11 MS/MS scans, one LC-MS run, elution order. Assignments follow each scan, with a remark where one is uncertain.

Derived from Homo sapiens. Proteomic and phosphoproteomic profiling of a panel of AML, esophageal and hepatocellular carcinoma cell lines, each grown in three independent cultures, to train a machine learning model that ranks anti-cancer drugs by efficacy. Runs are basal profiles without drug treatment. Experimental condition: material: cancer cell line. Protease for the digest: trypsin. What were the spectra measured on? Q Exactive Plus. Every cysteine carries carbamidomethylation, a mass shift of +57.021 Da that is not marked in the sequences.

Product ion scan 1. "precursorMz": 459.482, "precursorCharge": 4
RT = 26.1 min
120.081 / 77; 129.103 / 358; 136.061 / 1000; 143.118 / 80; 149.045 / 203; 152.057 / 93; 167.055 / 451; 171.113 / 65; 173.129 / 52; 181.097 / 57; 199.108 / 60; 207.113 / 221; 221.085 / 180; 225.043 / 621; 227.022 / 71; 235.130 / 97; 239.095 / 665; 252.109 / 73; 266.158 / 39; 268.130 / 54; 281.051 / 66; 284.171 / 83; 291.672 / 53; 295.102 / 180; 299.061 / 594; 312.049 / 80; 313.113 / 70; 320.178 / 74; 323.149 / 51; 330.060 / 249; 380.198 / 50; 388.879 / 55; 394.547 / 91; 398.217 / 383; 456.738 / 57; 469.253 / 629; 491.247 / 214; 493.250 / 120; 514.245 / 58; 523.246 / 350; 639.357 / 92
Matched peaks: 284.171 (y_2), 398.217 (y_4), 469.253 (y_5), 235.130 (y_5++), 291.672 (y_6++), 639.357 (y_7), 320.178 (y_7++), 129.103 (y_1-H2O), 199.108 (b_2-NH3), 493.250 (b_10-H3PO4++)
Putative peptide: KSSSEAKPTS(ph)LGLAGGHK [30%]; else KSSSEAKPT(ph)SLGLAGGHK [25%]; else KSSS(ph)EAKPTSLGLAGGHK [15%]; else KSS(ph)SEAKPTSLGLAGGHK [10%]
The peaks do not settle the modification site.

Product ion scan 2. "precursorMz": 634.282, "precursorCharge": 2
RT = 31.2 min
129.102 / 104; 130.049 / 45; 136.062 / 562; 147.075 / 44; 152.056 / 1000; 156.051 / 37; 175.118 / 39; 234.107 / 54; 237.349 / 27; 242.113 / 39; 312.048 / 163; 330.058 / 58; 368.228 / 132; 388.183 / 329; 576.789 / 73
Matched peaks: 147.075 (y_1), 234.107 (y_2), 388.183 (y_4), 130.049 (y_1-NH3), 368.228 (b_4-H3PO4), 242.113 (internal-PGS)
Putative peptide: KS(ph)GIPTSEPGSQ [75%]; else KSGIPTS(ph)EPGSQ [10%]
The peaks do not settle the modification site.
Protein match: Dedicator of cytokinesis protein 5 (DOCK5, Q9H7D0)
Organism: Homo sapiens

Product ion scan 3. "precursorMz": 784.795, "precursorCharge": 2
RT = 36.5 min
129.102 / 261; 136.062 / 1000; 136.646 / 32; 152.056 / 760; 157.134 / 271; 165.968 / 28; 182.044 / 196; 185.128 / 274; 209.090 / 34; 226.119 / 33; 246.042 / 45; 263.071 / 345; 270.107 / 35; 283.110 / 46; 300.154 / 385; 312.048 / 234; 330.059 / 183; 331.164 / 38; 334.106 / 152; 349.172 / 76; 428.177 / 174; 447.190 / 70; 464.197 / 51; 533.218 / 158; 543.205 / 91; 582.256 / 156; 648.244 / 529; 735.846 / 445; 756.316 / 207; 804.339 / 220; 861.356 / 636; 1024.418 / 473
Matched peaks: 349.172 (y_3), 464.197 (y_4), 185.128 (b_2), 300.154 (b_3), 447.190 (b_4), 331.164 (y_3-H2O), 533.218 (y_5-H3PO4), 648.244 (y_6-H3PO4), 804.339 (y_8-H3PO4), 861.356 (y_9-H3PO4), 1024.418 (y_10-H3PO4), 157.134 (a_2), 263.071 (internal-DM(ox)), 334.106 (internal-ADM(ox))
Putative peptide: LADM(ox)YGGVDS(ph)DKDS [98%]
Mods: oxidation on M4 and phosphorylation on S10
Calculated mass: 1567.5749 Da
Protein match: Cadherin-6 (CDH6, P55285)
Organism: Homo sapiens

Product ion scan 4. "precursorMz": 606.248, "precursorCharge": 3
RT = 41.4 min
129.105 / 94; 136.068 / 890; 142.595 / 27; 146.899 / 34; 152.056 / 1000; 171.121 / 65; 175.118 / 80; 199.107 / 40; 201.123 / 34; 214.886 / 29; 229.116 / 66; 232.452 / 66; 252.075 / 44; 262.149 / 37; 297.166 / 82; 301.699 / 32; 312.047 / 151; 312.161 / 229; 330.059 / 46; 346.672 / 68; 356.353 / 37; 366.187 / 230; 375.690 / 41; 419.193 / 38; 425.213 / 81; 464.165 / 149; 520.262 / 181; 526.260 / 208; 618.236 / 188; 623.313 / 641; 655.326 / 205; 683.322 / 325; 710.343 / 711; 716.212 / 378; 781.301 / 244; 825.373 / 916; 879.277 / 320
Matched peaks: 175.118 (y_1), 262.149 (y_2), 425.213 (y_3), 526.260 (y_4), 623.313 (y_5), 312.161 (y_5++), 710.343 (y_6), 825.373 (y_7), 716.212 (b_6), 879.277 (b_7), 346.672 (y_6-H2O++), 297.166 (b_3-H3PO4), 464.165 (b_4-H3PO4), 618.236 (b_6-H3PO4), 781.301 (b_7-H3PO4), 199.107 (internal-PT), 201.123 (internal-ID-CO), 229.116 (internal-ID)
Putative peptide: RAS(ph)S(ph)PGYIDSPTYSR [99%]
Mods: phosphorylation on S3 and phosphorylation on S4
Calculated mass: 1815.7230 Da
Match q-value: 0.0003
Protein match: Actin-binding LIM protein 3 (ABLIM3, O94929)
Organism: Homo sapiens

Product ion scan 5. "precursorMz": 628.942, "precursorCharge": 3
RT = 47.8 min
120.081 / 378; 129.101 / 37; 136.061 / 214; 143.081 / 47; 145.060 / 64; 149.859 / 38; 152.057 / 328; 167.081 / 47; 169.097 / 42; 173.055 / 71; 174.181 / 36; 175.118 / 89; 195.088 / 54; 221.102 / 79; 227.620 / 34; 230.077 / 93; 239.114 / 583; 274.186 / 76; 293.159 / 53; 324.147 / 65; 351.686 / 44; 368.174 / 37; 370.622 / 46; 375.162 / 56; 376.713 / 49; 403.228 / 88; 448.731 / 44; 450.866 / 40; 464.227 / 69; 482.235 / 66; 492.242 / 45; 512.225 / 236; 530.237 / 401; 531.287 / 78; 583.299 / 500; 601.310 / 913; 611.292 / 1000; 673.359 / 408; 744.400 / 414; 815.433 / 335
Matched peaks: 175.118 (y_1), 274.186 (y_2), 403.228 (y_3), 531.287 (y_4), 673.359 (y_6), 744.400 (y_7), 815.433 (y_8), 173.055 (b_2), 230.077 (b_3), 145.060 (a_2), 120.081 (imm F)
Putative peptide: DGGFSS(ph)PSPSAAAAAQEVR [45%]; else DGGFSSPS(ph)PSAAAAAQEVR [30%]; else DGGFS(ph)SPSPSAAAAAQEVR [15%]; else DGGFSSPSPS(ph)AAAAAQEVR [5%]
The peaks do not settle the modification site.
Protein match: Cullin-4B (CUL4B, Q13620)
Organism: Homo sapiens

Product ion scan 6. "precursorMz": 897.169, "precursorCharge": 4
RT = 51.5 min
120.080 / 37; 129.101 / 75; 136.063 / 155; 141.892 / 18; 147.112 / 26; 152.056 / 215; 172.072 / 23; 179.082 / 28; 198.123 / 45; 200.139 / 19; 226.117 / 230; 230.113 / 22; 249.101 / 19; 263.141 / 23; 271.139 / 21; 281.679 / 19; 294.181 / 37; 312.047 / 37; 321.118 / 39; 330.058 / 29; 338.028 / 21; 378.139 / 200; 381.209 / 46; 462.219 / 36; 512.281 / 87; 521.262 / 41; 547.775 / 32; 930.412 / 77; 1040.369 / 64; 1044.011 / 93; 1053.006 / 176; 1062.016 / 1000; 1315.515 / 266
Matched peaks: 147.112 (y_1), 294.181 (y_2), 381.209 (y_3), 930.412 (y_8), 1062.016 (y_19++), 200.139 (b_2), 129.101 (y_1-H2O), 1053.006 (y_19-H2O++), 512.281 (b_5-H3PO4), 198.123 (internal-PQ-CO), 226.117 (internal-PQ), 230.113 (internal-TQ), 120.080 (imm F)
Putative peptide: AKTQT(ph)PPVS(ph)PAPQPTEERLPSSPVYEDAASFK [30%]; else AKTQT(ph)PPVSPAPQPTEERLPSS(ph)PVYEDAASFK [10%]; else AKT(ph)QTPPVS(ph)PAPQPTEERLPSSPVYEDAASFK [5%]; else AKTQTPPVS(ph)PAPQPTEERLPSS(ph)PVYEDAASFK [5%]
The peaks do not settle the modification site.

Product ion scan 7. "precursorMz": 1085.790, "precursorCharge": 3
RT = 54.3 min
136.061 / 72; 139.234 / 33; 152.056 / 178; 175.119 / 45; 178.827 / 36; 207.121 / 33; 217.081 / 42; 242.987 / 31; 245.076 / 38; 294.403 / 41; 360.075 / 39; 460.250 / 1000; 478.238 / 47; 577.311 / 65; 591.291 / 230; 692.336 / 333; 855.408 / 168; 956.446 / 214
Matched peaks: 175.119 (y_1), 460.250 (y_4), 591.291 (y_5), 692.336 (y_6), 855.408 (y_7), 956.446 (y_8), 478.238 (b_5-H3PO4), 577.311 (b_6-H3PO4), 217.081 (internal-SE), 245.076 (internal-DE)
Putative peptide: THAVS(ph)VSETDDYAEIIDEEDTYTMPSTR [35%]; else T(ph)HAVSVSETDDYAEIIDEEDTYTMPSTR [35%]; else THAVSVS(ph)ETDDYAEIIDEEDTYTMPSTR [10%]; else THAVSVSET(ph)DDYAEIIDEEDTYTMPSTR [5%]
The peaks do not settle the modification site.
Protein match: Focal adhesion kinase 1 (PTK2, Q05397)
Organism: Homo sapiens

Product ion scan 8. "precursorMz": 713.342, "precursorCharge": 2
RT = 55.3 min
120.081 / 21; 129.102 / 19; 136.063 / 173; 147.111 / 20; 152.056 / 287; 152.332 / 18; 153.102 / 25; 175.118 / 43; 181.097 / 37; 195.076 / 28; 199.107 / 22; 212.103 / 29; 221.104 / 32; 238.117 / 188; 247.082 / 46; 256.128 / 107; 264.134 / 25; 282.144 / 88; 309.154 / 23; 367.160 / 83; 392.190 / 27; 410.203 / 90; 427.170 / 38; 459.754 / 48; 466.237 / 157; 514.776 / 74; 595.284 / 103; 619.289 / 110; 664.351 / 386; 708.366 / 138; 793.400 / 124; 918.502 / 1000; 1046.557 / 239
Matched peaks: 175.118 (y_1), 466.237 (y_4), 595.284 (y_5), 708.366 (y_6), 918.502 (y_8), 459.754 (y_8++), 1046.557 (y_9), 514.776 (y_9-H2O++), 181.097 (b_2-H3PO4), 282.144 (b_3-H3PO4), 410.203 (b_4-H3PO4), 664.351 (precursor-H3PO4++), 199.107 (internal-PT), 120.081 (imm F)
Putative peptide: T(ph)PTQPLLESGFR [65%]; else TPT(ph)QPLLESGFR [30%]
The peaks do not settle the modification site.
Protein match: Tensin-1 (TNS1, Q9HBL0)
Organism: Homo sapiens

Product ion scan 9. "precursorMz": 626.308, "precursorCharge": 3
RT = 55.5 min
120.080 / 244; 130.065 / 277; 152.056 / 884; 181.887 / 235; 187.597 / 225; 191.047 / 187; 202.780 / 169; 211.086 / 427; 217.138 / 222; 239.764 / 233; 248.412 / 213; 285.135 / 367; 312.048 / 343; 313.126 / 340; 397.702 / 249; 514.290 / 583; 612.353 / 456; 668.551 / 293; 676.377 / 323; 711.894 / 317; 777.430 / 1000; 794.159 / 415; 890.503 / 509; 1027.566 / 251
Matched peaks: 777.430 (y_7), 890.503 (y_8), 1027.566 (y_9), 514.290 (y_9++), 612.353 (y_11++), 676.377 (y_13++), 711.894 (y_14++), 120.080 (imm F)
Putative peptide: TS(ph)WAGAPVHLGQGQFLK [45%]; else T(ph)SWAGAPVHLGQGQFLK [45%]
The peaks do not settle the modification site.
Protein match: Nestin (NES, P48681)
Organism: Homo sapiens

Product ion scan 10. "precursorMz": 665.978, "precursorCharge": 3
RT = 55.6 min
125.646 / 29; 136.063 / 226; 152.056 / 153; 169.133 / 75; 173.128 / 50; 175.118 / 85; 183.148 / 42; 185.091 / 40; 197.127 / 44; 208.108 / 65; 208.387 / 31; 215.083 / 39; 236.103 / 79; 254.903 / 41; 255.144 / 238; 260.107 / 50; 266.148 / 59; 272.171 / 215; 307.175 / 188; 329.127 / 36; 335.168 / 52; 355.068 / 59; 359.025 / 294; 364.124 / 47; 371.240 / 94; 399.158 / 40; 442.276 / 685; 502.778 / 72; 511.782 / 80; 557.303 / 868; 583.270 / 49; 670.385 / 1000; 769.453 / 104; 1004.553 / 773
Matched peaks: 175.118 (y_1), 272.171 (y_2), 371.240 (y_3), 442.276 (y_4), 557.303 (y_5), 670.385 (y_6), 769.453 (y_7), 260.107 (b_3), 255.144 (y_2-NH3), 511.782 (y_10-H3PO4++), 329.127 (b_4-H2O), 169.133 (internal-PV-CO), 197.127 (internal-PV), 364.124 (internal-S(ph)PV)
Putative peptide: AGMSSNQSISS(ph)PVLDAVPR [60%]; else AGMSSNQSIS(ph)SPVLDAVPR [35%]
The peaks do not settle the modification site.
Protein match: Serine/arginine repetitive matrix protein 2 (SRRM2, Q9UQ35)
Organism: Homo sapiens

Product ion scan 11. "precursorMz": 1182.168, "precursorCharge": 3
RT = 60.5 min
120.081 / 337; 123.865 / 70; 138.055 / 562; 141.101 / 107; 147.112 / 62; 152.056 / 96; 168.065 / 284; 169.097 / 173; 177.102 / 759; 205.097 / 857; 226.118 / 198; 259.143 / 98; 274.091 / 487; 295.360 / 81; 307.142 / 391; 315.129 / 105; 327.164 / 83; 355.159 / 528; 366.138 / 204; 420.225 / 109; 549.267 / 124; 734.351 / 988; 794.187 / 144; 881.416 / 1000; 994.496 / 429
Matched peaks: 147.112 (y_1), 307.142 (y_2), 420.225 (y_3), 549.267 (y_4), 734.351 (y_6), 881.416 (y_7), 994.496 (y_8), 205.097 (b_2), 177.102 (a_2), 141.101 (internal-PA-CO), 169.097 (internal-PA), 226.118 (internal-PAG), 315.129 (internal-GQE), 355.159 (internal-PAGE), 120.081 (imm F)
Putative peptide: GFVPAGESSS(ph)EAGGENYKDADECLLFGQEICK [30%]; else GFVPAGES(ph)SSEAGGENYKDADECLLFGQEICK [25%]; else GFVPAGESS(ph)SEAGGENYKDADECLLFGQEICK [25%]; else GFVPAGESSSEAGGENY(ph)KDADECLLFGQEICK [10%]
The peaks do not settle the modification site.
Protein match: Latent-transforming growth factor beta-binding protein 1 (LTBP1, Q14766)
Organism: Homo sapiens